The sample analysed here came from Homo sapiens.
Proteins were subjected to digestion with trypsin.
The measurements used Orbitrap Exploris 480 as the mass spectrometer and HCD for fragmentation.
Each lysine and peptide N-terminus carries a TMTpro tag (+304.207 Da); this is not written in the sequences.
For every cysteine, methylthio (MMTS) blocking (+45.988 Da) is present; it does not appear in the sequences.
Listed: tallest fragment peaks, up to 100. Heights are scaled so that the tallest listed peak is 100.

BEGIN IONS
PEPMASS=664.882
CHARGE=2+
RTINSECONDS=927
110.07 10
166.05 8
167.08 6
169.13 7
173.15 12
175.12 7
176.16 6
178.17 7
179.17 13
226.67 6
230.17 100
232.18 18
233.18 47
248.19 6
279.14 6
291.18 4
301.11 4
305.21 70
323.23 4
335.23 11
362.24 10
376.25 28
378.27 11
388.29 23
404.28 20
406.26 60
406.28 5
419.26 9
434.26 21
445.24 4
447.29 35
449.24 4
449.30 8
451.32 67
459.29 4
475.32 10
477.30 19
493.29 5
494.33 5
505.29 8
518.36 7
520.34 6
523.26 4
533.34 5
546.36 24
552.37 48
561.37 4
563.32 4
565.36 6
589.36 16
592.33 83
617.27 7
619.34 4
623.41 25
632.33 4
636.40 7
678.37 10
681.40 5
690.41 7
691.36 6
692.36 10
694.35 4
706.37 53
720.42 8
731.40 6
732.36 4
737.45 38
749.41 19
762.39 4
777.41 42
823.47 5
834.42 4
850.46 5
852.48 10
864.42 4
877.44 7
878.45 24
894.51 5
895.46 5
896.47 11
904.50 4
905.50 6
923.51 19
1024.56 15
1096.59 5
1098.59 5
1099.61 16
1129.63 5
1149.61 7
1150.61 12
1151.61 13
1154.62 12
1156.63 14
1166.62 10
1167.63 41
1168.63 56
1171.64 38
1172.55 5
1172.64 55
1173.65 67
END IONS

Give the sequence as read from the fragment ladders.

The neutral mass is 1327.749 Da for the 2+ precursor at m/z 664.882.

Start at 19.018 (water plus a proton) and follow the y series from the C-terminus:
y1 451.32: +432.30 = K(+304.21)
y2 552.37: +101.05 = T
y3 623.41: +71.04 = A
y4 737.45: +114.04 = N
y5 852.48: +115.03 = D
y6 923.51: +71.03 = A
Mass difference, last y ion to MH+: 405.25 = T with the terminal +304.21

b ladder as read from the N-terminus, with a proton (1.007) as the base:
b1 406.26: +405.25 = T with the terminal +304.21
b2 477.30: +71.04 = A
b3 592.33: +115.03 = D
b4 706.37: +114.04 = N
b5 777.41: +71.04 = A
b6 878.45: +101.04 = T
Last b ion to MH+ minus water: 432.30 = K(+304.21)

The matching peptide is TADNATK; 1327.759 Da is its calculated mass.

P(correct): 0.99
Annotation: 451.32 [y1 +K], 552.37 [y2 +T], 623.41 [y3 +A], 737.45 [y4 +N], 852.48 [y5 +D], 923.51 [y6 +A], 406.26 [b1 +T], 477.30 [b2 +A], 592.33 [b3 +D], 706.37 [b4 +N], 777.41 [b5 +A], 878.45 [b6 +T], 720.42 [y4-NH3], 905.50 [y6-H2O], 459.29 [b2-H2O], 378.27 [a1], 449.30 [a2], 678.37 [a4], 749.41 [a5], 850.46 [a6], 301.11 [ADN internal], 305.21 [whole tag]